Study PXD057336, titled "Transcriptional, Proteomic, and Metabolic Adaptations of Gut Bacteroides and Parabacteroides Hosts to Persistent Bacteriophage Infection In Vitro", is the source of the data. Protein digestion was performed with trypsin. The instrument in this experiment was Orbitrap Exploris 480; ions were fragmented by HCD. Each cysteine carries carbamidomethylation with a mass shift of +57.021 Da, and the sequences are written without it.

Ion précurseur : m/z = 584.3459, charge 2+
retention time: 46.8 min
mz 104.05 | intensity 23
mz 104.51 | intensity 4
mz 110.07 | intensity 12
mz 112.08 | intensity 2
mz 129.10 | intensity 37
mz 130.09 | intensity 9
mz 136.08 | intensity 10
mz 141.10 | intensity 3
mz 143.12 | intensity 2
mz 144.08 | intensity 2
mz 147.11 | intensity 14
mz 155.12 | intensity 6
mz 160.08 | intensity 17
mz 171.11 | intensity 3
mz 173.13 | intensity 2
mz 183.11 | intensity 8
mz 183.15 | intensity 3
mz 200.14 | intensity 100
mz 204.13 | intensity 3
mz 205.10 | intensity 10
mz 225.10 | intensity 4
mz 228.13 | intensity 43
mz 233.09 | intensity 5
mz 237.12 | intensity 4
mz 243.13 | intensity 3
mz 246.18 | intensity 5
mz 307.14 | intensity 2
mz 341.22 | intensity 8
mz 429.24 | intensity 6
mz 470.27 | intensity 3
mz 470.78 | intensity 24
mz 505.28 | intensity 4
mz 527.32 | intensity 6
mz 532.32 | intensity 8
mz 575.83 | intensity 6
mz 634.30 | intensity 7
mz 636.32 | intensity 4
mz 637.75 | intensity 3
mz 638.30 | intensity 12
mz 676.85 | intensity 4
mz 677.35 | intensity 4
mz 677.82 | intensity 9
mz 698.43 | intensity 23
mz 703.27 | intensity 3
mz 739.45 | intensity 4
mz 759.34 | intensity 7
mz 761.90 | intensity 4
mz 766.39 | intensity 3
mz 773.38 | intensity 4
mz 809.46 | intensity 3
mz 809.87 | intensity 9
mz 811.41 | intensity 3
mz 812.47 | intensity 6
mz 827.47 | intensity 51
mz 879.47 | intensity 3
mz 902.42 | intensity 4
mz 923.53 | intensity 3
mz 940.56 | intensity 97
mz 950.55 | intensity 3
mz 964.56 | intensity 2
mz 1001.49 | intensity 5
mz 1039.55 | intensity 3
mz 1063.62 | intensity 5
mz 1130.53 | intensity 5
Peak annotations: 129.10 = y1-H2O | 130.09 = y1-NH3 | 147.11 = y1 | 200.14 = a2 | 204.13 = y2 | 228.13 = b2 | 243.13 = IE internal | 341.22 = b3 | 429.24 = y4 | 470.78 = y8^2 | 527.32 = y9^2 | 575.83 = parent-NH3^2 | 698.43 = y6 | 739.45 = b6 | 809.46 = y7-H2O | 827.47 = y7 | 923.53 = y8-NH3 | 940.56 = y8 | 964.56 = b8
Interpretation: NIIEIRPQGK
Assignment confidence: very strong
Not ruled out: none close
Modified residues: none
Chemical formula: C51H90N16O15
Theoretical neutral mass: 1166.6772 Da
Precursor mass error: +0.1 ppm
Bond coverage: 7 of 9
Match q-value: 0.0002
Organism: Bacteroides intestinalis
Order taken from the database: I5-R6, P7-Q8
Looks chimeric with: MTYSHEVEHMCVVK/3 at m/z 583.93, with 233.09 = b2 | 246.18 = y2 | 505.28 = y4 | 636.32 = y5 | 773.38 = y6 | 902.42 = y7 | 1001.49 = y8 | 1130.53 = y9